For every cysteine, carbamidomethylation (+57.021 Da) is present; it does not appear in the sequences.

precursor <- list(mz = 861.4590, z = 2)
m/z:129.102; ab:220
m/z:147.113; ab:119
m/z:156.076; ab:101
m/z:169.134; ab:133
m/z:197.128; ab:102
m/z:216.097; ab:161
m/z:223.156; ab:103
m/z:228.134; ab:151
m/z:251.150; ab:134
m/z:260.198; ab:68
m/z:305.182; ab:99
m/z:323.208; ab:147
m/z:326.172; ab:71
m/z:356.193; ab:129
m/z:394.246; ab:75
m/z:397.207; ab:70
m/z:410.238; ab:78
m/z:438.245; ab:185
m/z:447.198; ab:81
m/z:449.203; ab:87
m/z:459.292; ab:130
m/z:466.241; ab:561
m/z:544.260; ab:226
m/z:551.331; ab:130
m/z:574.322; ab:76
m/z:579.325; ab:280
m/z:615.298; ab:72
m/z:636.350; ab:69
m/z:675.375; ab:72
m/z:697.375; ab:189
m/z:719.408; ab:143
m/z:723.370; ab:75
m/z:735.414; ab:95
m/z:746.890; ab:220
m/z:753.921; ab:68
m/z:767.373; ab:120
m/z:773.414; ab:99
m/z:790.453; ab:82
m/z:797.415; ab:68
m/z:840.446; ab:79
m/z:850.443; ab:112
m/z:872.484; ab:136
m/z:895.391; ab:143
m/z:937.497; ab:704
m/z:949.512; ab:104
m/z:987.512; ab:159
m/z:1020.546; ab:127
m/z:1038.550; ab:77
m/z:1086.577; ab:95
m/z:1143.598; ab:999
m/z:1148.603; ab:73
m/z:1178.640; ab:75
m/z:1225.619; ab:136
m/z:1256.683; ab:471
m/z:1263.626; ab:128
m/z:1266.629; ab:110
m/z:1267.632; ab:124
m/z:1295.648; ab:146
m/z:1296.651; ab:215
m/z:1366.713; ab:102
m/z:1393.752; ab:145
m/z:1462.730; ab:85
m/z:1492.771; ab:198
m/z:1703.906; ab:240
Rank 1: SQLHIGVDVAQDQAIK 0.99
Mods: none
Mass error: -4.3 ppm
Backbone bonds with an ion: 13 of 15
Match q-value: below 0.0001
Organism: Sordaria macrospora
Order taken from the database: S1-Q2, Q13-A14
Ion assignments: 129.102 = y1-H2O | 147.113 = y1 | 216.097 = b2 | 223.156 = internal LH-CO | 251.150 = internal LH | 260.198 = y2 | 438.245 = a4 | 459.292 = y4 | 466.241 = b4 | 551.331 = a5 | 574.322 = y5 | 579.325 = b5 | 636.350 = b6 | 697.375 = y13 2+ | 735.414 = b7 | 753.921 = y14 2+ | 773.414 = y7 | 850.443 = b8 | 872.484 = y8 | 949.512 = b9 | 987.512 = y9 | 1020.546 = b10 | 1086.577 = y10 | 1143.598 = y11 | 1148.603 = b11 | 1256.683 = y12 | 1263.626 = b12 | 1393.752 = y13 | 1462.730 = b14
Probable second peptide in the scan: GGIQVNNTPPKAPLDAE (2+), giving 228.134 = b3 | 356.193 = b4 | 544.260 = y5 | 615.298 = y6 | 840.446 = y8 | 937.497 = y9 | 1038.550 = y10 | 1266.629 = y12

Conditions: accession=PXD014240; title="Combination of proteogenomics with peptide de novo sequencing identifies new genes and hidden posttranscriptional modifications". Derived from Sordaria macrospora. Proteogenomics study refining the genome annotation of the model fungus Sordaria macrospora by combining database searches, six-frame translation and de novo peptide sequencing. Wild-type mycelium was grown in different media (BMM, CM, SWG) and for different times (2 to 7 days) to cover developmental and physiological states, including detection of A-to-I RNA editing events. Experimental condition: strain: R19027 (wild type); genotype: wild type; genome: PRJNA391581; material: mycelium; time: 7 days; medium: BMM liquid medium; method: trypsin digestion, pH 8. Proteins were cut into peptides with trypsin.